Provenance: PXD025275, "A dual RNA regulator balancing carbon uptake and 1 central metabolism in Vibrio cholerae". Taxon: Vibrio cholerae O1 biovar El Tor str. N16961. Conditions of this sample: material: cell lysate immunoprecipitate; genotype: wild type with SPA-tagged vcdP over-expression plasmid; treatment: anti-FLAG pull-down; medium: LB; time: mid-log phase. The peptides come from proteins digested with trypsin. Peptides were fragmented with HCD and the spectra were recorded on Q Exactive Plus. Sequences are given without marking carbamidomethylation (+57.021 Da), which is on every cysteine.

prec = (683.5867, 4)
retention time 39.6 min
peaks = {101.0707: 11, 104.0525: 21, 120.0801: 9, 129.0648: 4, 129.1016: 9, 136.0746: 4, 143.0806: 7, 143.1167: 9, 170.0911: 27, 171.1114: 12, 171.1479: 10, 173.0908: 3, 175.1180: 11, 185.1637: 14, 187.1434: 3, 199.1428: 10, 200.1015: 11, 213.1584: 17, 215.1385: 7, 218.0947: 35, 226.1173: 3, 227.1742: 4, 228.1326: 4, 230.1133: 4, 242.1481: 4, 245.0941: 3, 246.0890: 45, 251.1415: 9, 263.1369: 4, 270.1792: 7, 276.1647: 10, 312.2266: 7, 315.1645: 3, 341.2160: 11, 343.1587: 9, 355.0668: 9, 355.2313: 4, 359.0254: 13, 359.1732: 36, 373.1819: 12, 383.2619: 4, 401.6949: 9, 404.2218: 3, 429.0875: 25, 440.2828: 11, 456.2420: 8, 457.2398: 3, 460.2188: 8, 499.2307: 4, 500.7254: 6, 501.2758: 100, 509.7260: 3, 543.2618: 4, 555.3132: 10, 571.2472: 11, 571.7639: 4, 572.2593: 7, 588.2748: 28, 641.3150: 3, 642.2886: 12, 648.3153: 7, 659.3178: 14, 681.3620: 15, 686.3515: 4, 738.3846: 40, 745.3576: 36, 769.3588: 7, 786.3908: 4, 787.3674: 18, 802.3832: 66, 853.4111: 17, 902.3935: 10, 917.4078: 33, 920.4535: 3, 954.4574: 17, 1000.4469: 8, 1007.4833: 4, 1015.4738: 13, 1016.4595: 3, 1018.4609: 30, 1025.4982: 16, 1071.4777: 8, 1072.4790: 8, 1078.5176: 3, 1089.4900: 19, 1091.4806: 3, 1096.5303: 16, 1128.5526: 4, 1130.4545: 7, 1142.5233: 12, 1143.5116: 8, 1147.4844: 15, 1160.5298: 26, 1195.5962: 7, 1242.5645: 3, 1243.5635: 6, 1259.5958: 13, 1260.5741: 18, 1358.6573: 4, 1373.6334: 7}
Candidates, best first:
1. NMITGAAQMDGGILVVAATDGPM(ox)PQTR, 0.99
Modified residues: oxidation on M23
Calculated monoisotopic mass: 2730.3139 Da
Precursor mass error: +1.4 ppm
Share of listed intensity explained: 84%
Backbone bonds with an ion: 21 of 26
Protein: Elongation factor Tu-B (tufB, Q9KUZ6)
Location: 91-117
Organism: Vibrio cholerae
Precursor neutral mass: 2730.318 Da
Fragment annotation:
501.2758 → y4+
802.3832 → y7+
246.0890 → b2+
738.3846 → y7-CH4SO+
745.3576 → y6+
359.1732 → b3+
218.0947 → a2+
917.4078 → y8+
1018.4609 → y9+
588.2748 → b6+
1160.5298 → y11+
104.0525 → Imm-M
1089.4900 → y10+
787.3674 → b8+
1260.5741 → b13+
954.4574 → y9-CH4SO+
213.1584 → LV internal
853.4111 → y8-CH4SO+
1096.5303 → y11-CH4SO+
1025.4982 → y10-CH4SO+
1147.4844 → b12+
681.3620 → y6-CH4SO+
659.3178 → b7+
185.1637 → LV-CO internal
1259.5958 → y12+
171.1114 → GI internal
373.1819 → y6++
1142.5233 → y11-H2O+
642.2886 → b7-NH3+
571.2472 → b6-NH3+
101.0707 → Imm-Q
341.2160 → GGIL internal
175.1180 → y1+
200.1015 → AQ internal
171.1479 → VV-CO internal
276.1647 → y2+
199.1428 → VV internal
143.1167 → GI-CO internal
343.1587 → DGGI internal
401.6949 → y7++
251.1415 → y4++
460.2188 → b4+
1143.5116 → y11-NH3+
1072.4790 → y10-NH3+
1000.4469 → y9-H2O+
1071.4777 → y10-H2O+
1130.4545 → b12-NH3+
1195.5962 → y12-CH4SO+
312.2266 → LVV internal
143.0806 → AA internal
572.2593 → y11-NH3++
769.3588 → b8-H2O+
215.1385 → IT internal
1373.6334 → b14+
270.1792 → VVA internal
648.3153 → y5+
500.7254 → y9-H2O++
228.1326 → GGI internal
242.1481 → VAA internal
227.1742 → IL internal
499.2307 → b5-H2O+
571.7639 → y11-H2O++
129.0648 → GA internal
230.1133 → QT internal
383.2619 → GILV internal
1358.6573 → y13+
226.1173 → PQ internal
1242.5645 → b13-H2O+
404.2218 → y3+
245.0941 → PM(ox) internal
187.1434 → IT-CO internal
173.0908 → AT internal
509.7260 → y9++